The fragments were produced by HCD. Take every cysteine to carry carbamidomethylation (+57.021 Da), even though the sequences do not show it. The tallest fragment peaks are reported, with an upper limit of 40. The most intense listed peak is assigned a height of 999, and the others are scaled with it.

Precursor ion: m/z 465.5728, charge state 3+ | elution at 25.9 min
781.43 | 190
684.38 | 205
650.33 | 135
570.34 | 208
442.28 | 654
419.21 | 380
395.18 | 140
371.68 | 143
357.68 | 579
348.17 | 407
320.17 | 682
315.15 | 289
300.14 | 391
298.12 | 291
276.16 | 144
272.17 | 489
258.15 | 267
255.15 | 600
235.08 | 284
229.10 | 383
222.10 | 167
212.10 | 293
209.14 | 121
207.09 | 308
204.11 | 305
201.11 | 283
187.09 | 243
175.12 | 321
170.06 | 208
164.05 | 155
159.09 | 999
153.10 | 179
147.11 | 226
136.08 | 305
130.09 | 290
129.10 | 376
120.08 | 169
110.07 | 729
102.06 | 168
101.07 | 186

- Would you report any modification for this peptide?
  No modification to report.

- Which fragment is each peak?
  imm Q = 101.07; imm W = 159.09; y1 = 175.12; y2-17 = 255.15; y2 = 272.17; b2-17 = 298.12; internal PMA = 300.14; b2 = 315.15; y4 = 442.28; y5 = 570.34; y6 = 684.38; y7 = 781.43

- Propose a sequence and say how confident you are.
  WQPMAPNQGLPR
Assignment confidence: confident, 99%

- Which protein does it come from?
  Klotho (KL, Q9UEF7), residues 638 to 649.

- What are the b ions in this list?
  b2.